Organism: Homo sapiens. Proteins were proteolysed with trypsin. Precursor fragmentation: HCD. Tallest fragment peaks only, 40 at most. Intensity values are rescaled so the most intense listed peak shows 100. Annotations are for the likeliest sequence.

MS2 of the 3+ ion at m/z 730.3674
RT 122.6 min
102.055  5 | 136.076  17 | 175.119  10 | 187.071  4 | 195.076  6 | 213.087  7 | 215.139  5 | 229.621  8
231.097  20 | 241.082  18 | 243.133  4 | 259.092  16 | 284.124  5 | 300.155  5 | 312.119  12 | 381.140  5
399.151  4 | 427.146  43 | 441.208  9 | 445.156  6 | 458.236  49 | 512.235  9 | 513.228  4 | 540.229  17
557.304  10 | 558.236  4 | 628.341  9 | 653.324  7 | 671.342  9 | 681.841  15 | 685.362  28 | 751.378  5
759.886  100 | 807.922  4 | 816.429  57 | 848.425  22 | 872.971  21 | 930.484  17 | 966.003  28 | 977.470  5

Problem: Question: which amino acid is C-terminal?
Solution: It is arginine (R).

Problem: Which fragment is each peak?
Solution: 175.119 y1 | 458.236 y4 | 229.621 y4(2+) | 557.304 y5 | 628.341 y6 | 685.362 y7 | 848.425 y8 | 977.470 y9 | 681.841 y12(2+) | 759.886 y14(2+) | 816.429 y15(2+) | 872.971 y16(2+) | 930.484 y17(2+) | 966.003 y18(2+) | 259.092 b2 | 445.156 b4 | 558.236 b5 | 671.342 b12(2+) | 441.208 y4-NH3 | 751.378 y14-NH3(2+) | 807.922 y15-NH3(2+) | 241.082 b2-H2O | 312.119 b3-H2O | 427.146 b4-H2O | 540.229 b5-H2O | 102.055 a1 | 231.097 a2 | 187.071 AD internal | 284.124 PGE internal | 300.155 ADL internal | 136.076 imm(Y)

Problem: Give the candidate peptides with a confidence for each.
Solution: EEADLLGVRQTEYGAVPGER (prob. 0.99)

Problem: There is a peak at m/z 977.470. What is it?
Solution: At m/z 977.470: y9, corresponding to the last 9 residues (EYGAVPGER), charge 1+.

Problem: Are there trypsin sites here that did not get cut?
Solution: 1: after R9.